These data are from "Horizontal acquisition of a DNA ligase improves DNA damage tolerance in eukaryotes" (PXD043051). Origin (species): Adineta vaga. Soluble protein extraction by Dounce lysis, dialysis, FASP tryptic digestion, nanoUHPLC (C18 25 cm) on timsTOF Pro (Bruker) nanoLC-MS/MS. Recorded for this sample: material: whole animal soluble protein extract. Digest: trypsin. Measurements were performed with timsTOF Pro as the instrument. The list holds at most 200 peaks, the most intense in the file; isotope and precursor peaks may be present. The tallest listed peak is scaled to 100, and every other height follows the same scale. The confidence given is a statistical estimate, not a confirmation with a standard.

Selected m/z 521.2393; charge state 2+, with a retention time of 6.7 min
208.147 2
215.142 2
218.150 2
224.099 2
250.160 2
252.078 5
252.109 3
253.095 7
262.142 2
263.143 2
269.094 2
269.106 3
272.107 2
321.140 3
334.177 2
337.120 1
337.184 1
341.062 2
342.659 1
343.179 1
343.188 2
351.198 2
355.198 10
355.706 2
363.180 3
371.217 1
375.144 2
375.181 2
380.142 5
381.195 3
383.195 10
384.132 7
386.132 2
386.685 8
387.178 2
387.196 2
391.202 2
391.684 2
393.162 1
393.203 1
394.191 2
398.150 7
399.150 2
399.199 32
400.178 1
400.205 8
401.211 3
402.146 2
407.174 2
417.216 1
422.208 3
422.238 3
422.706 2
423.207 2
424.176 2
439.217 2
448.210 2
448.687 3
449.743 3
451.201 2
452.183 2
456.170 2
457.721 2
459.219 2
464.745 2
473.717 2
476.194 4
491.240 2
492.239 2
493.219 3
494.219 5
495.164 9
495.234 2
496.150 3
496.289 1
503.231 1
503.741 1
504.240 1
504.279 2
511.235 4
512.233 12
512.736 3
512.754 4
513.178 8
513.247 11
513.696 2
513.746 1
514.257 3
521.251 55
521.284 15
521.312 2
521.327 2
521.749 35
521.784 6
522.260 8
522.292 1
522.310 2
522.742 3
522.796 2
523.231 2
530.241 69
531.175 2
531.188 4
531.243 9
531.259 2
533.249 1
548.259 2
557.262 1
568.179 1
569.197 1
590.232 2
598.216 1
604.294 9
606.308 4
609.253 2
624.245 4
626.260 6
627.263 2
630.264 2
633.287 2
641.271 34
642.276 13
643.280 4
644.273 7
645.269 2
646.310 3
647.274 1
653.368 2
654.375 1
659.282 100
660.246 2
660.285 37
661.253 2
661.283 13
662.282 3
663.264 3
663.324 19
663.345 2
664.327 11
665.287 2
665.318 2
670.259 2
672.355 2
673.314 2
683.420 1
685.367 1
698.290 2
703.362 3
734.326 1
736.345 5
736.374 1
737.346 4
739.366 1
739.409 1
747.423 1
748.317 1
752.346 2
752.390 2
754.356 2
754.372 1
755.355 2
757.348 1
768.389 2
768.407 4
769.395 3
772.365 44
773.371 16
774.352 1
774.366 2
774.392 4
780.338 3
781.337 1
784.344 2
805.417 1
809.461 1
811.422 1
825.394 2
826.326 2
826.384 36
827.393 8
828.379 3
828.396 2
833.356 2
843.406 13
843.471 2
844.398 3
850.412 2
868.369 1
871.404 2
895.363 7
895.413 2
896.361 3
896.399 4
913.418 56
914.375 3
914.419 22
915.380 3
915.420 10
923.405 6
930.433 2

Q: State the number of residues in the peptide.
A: It contains 9 residues.

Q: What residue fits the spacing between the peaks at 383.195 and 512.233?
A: The peaks are 129.038 apart, matching glutamate (E) with residue mass 129.043.

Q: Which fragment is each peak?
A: 262.142 = y2, 399.199 = y3, 530.241 = y4, 659.282 = y5, 772.365 = y6, 386.685 = y6++, 843.406 = y7, 422.208 = y7++, 930.433 = y8, 383.195 = b4, 512.233 = b5, 780.338 = b7, 895.363 = b8, 381.195 = y3-H2O, 641.271 = y5-H2O, 321.140 = y5-H2O++, 754.356 = y6-H2O, 755.355 = y6-NH3, 825.394 = y7-H2O, 826.384 = y7-NH3, 913.418 = y8-NH3, 494.219 = b5-H2O, 626.260 = b6-NH3, 355.198 = a4, 253.095 = int(HD), 269.106 = int(MH), 380.142 = int(EMH-H2O), 384.132 = int(MHD), 398.150 = int(EMH), 511.235 = int(LEMH), 513.178 = int(EMHD), 399.150 = int(EMH) 13C, 400.205 = y3 13C, 401.211 = y3 13C2, 422.706 = y7++ 13C, 531.243 = y4 13C, 627.263 = b6-NH3 13C, 642.276 = y5-H2O 13C, 643.280 = y5-H2O 13C2, 660.285 = y5 13C, 661.283 = y5 13C2, 662.282 = y5 13C3, 773.371 = y6 13C, 781.337 = b7 13C, 827.393 = y7-NH3 13C, 828.396 = y7-NH3 13C2, 896.361 = b8 13C, 914.419 = y8-NH3 13C, 915.420 = y8-NH3 13C2

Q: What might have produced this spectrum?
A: [Gln->pyro-Glu]-QSALEMHDK
Assignment confidence: near certain